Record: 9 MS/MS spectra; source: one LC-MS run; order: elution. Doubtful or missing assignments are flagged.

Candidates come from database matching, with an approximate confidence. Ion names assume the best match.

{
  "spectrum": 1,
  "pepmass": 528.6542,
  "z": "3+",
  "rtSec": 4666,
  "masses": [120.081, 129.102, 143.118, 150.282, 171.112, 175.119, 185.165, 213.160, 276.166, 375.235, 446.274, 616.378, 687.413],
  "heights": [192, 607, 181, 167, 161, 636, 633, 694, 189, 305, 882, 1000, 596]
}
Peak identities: int GL-28 (143.118) | int GL (171.112) | y1 (175.119) | a2 (185.165) | b2 (213.160) | y2 (276.166) | y3 (375.235) | y4 (446.274) | y6 (616.378) | y7 (687.413)
Candidates, best first:
1. IVLLAGATSAAGLAVTR	90%
Elemental formula: C70H126N20O21 | Order not shown by the fragments: I1-V2, L3-A10, G12-L13

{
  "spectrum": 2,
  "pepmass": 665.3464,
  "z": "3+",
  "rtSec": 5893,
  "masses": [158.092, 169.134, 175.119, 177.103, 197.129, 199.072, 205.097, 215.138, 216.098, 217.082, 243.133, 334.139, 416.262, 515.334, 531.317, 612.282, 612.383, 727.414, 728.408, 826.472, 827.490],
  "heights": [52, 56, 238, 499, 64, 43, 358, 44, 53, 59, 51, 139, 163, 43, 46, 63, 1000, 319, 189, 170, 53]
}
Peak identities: y1-17 (158.092) | int PV-28 (169.134) | y1 (175.119) | a2 (177.103) | int PV (197.129) | int SE-18 (199.072) | b2 (205.097) | int EL-28 (215.138) | int SE (217.082) | int EL (243.133) | b3 (334.139) | y3 (416.262) | y4 (515.334) | y5 (612.383) | y6 (727.414) | y7 (826.472)
Candidates, best first:
1. GFELATGYSELVDPVIQR	90%
Elemental formula: C90H140N22O29 | Order not shown by the fragments: G1-F2, L4-L11, I16-Q17

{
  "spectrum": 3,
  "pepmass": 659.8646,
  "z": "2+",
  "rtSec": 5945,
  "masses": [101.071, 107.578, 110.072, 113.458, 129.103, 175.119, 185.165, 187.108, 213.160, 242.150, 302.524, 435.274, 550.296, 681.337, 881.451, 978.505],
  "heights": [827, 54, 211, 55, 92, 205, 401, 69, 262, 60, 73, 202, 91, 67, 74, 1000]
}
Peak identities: immonium Q (101.071) | y1 (175.119) | a2 (185.165) | b2 (213.160) | int LQ (242.150) | y3 (435.274) | y4 (550.296) | y5 (681.337) | y7 (881.451) | y8 (978.505)
Candidates, best first:
1. VLQPSLMDFLR	99%
Elemental formula: C60H99N15O16S | Order not shown by the fragments: V1-L2, S5-L6, F9-L10

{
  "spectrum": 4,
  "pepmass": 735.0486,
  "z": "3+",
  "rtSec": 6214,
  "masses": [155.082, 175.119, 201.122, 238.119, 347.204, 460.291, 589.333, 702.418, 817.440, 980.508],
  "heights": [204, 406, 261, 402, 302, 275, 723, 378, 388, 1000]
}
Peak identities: int PG (155.082) | y1 (175.119) | int VT (201.122) | y3 (347.204) | y4 (460.291) | y5 (589.333) | y6 (702.418) | y7 (817.440) | y8 (980.508)
Candidates, best first:
1. LGYTSFVTPGTVYDLELATR	90%
Elemental formula: C101H155N23O32 | Order not shown by the fragments: L1-V12, A18-T19

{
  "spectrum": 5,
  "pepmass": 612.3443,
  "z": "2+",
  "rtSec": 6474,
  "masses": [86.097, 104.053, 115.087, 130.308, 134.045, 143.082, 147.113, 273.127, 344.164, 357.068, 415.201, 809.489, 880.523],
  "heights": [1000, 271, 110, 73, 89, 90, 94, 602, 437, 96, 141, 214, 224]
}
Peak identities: immonium L/I (86.097) | int AA-28 (115.087) | int AA (143.082) | b5 (415.201) | y7 (809.489) | y8 (880.523)
Candidates, best first:
1. QSGAAPPDVLLR	60%
2. another sequence or form	40%

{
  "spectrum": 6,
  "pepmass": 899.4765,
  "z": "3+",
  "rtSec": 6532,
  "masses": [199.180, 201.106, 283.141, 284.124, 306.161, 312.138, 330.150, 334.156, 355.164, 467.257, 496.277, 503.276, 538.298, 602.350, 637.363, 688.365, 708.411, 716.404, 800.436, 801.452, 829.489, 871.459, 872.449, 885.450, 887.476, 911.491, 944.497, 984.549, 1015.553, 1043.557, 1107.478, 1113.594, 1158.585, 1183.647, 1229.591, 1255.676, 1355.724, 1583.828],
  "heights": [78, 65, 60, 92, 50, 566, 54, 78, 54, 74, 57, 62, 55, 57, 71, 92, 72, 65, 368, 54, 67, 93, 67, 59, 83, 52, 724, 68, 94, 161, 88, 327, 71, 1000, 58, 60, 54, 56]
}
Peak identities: int PGQ (283.141) | int PAD (284.124) | int PMT-18 (312.138) | int PMT (330.150) | int APAD (355.164) | int PGQALA (538.298) | y7 (716.404) | b8 (800.436) | y8 (829.489) | b9 (871.459) | b10 (984.549) | y10 (1015.553) | b11 (1113.594) | y12 (1183.647) | y14 (1355.724) | y16 (1583.828)
Candidates, best first:
1. YPGQALAVAIEPMTAPADALNSGLGIR	90%
Elemental formula: C119H194N32O37S | Order not shown by the fragments: Y1-V8, P12-M13, T14-A15, P16-A17, D18-A19, N21-R27
Probably mixed in: LLDEYATDDAIFTADVGSPTVWAAR, charge 3, m/z 899.77; its peaks: y4 (503.276) | y8 (887.476) | y9 (944.497) | y10 (1043.557) | b10 (1107.478) | y11 (1158.585)

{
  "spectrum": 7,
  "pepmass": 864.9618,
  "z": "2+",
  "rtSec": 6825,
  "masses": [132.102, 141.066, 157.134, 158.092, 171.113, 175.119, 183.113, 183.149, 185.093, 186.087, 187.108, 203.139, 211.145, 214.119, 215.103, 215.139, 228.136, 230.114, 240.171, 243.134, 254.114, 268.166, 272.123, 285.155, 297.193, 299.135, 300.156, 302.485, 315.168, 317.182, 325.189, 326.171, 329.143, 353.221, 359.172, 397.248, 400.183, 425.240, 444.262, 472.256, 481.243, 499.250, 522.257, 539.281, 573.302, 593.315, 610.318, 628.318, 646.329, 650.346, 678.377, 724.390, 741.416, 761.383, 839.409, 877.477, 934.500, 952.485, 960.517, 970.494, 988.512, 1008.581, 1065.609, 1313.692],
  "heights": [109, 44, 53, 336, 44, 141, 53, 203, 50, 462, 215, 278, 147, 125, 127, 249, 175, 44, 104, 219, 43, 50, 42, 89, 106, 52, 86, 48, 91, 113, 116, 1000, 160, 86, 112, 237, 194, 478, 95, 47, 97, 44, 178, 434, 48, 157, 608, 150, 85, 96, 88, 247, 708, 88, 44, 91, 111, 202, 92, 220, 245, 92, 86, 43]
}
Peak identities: y1 (132.102) | y2 (203.139) | b3 (228.136) | int PGI (268.166) | int VNA (285.155) | y3-17 (300.156) | b4 (315.168) | y3 (317.182) | int GPGI (325.189) | int PLD (326.171) | int FGPG (359.172) | int DVNA (400.183) | int PLDV (425.240) | b6-18 (499.250) | int PLDVN (539.281) | int PLDVNA (610.318) | b7-18 (646.329) | y7-17 (724.390) | y7 (741.416) | a11 (960.517) | b11-18 (970.494) | b11 (988.512) | y10 (1008.581) | y11 (1065.609) | b14 (1313.692)
Candidates, best first:
1. GAVSTTFGPGIPLDVNAI	99%
Elemental formula: C78H125N19O25 | Order not shown by the fragments: G1-V3, T5-F7, P9-I11, P12-D14

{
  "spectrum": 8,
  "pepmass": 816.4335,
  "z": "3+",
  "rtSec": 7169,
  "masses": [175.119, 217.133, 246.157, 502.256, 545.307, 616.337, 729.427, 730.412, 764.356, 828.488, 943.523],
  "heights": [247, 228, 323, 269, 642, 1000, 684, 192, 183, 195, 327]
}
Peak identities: y1 (175.119) | y2 (246.157) | b5 (502.256) | y5 (545.307) | y6 (616.337) | y7 (729.427) | y8 (828.488) | y9 (943.523)
Candidates, best first:
1. VTTEAIIEPFAGQFDVIAGIEAR	90%
Elemental formula: C111H175N27O35 | Order not shown by the fragments: V1-A5, I6-F14, G19-E21

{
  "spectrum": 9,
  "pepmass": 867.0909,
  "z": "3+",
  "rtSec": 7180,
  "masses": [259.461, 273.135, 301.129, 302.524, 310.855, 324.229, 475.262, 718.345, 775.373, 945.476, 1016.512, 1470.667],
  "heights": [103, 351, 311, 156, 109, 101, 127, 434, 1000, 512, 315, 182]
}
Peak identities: a2 (273.135) | b2 (301.129) | y5 (475.262) | y8 (718.345) | y9 (775.373) | y11 (945.476) | y12 (1016.512) | b13 (1470.667)
Candidates, best first:
1. NWTAADLDHFADLLAGLGGGEASAAR	90%
Elemental formula: C113H171N33O38 | Order not shown by the fragments: N1-W2, T3-L13, G16-L17, G19-E21, A22-R26

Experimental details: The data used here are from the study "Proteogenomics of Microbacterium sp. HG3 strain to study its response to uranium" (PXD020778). The sample was prepared from Microbacterium sp. Recorded for this sample: strain: HG3. Enzymatic digestion was performed using trypsin. Mass spectrometer used: Q Exactive HF.